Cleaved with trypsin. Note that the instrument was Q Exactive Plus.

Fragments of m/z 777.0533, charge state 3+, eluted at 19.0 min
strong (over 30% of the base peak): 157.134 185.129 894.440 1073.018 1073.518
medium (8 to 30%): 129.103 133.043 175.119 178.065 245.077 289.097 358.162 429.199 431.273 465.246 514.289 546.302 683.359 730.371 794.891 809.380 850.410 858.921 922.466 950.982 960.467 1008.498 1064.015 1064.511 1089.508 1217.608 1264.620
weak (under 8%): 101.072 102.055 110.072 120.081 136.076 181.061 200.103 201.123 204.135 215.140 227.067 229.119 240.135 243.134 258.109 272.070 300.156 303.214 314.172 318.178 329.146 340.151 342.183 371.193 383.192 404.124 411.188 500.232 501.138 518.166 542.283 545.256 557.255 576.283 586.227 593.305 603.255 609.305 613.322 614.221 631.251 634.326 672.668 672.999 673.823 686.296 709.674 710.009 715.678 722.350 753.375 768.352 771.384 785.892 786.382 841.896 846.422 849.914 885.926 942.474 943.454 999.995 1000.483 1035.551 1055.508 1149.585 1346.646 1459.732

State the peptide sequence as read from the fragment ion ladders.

The precursor ion (m/z 777.0533, charge 3+) has a neutral mass of 2328.138 Da.

Beginning at water plus a proton (19.018), read the y ions from the C-terminus:
y1 175.119: +156.101 = R
y2 303.214: +128.095 = K
y3 431.273: +128.059 = Q
y4 546.302: +115.029 = D
y5 683.359: +137.057 = H
y6 846.422: +163.063 = Y
y7 960.467: +114.045 = N
y8 1089.508: +129.041 = E
y9 1217.608: +128.100 = K
y10 1346.646: +129.038 = E
y11 1459.732: +113.086 = L/I
What remains between the final y ion and the whole peptide (MH+)? 869.41 = a gap, left open

b ladder, read from the N-terminal end, beginning with a proton (1.007):
b2 185.129: +184.122 = a gap that may be A + L/I (this step gives no order)
b3 314.172: +129.043 = E
b4 429.199: +115.027 = D
b5 542.283: +113.084 = L/I
b6 613.322: +71.039 = A

Joining the ladders at b 613.322 and y 1459.732: 257.10 = a gap that may be A + W, or C(+57.02) + P, or E + Q (this step gives no order)

From these steps alone: <gap 184.122>EDLA<gap 257.10>LEKENYHDQKR. Leu and Ile weigh the same, so both are written L.

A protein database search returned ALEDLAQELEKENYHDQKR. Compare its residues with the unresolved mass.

Gap 184.122 -> AL (184.121)
Gap 257.10 -> QE (257.101)
Total: 2328.135 Da calculated, 2328.138 Da from the precursor.

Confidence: 99%
Assignments: Q immonium at 101.072, E immonium at 102.055, H immonium at 110.072, Y immonium at 136.076, a2 at 157.134, y1 at 175.119, b2 at 185.129, int AQ at 200.103, int DL-CO at 201.123, int LE-CO at 215.140, int ED-H2O at 227.067, int DL at 229.119, int LE at 243.134, int ED at 245.077, int QE at 258.109, int DLA at 300.156, y2 at 303.214, b3 at 314.172, int AQE at 329.146, int LED-H2O at 340.151, y5(2+) at 342.183, int LED at 358.162, int QEL at 371.193, b4-H2O at 411.188, b4 at 429.199, y3 at 431.273, a5 at 514.289, b5 at 542.283, y8(2+) at 545.256, y4 at 546.302, y9(2+) at 609.305, b6 at 613.322, y16(3+) at 672.668, y16(3+) M+1 at 672.999, y10(2+) at 673.823, y5 at 683.359, y17(3+) at 715.678, y11(2+) at 730.371, y18(3+) at 753.375, parent-NH3(3+) at 771.384, y12-H2O(2+) at 785.892, y12-NH3(2+) at 786.382, y12(2+) at 794.891, y6 at 846.422, y13-H2O(2+) at 849.914, y13-NH3(2+) at 850.410, y13(2+) at 858.921, y14-NH3(2+) at 885.926, y14(2+) at 894.440, y15-NH3(2+) at 942.474, y15(2+) at 950.982, y7 at 960.467, y16(2+) at 1008.498, y17-H2O(2+) at 1064.015, y17-NH3(2+) at 1064.511, y17(2+) at 1073.018, y17(2+) M+1 at 1073.518, y8 at 1089.508, y9 at 1217.608, y10 at 1346.646, y11 at 1459.732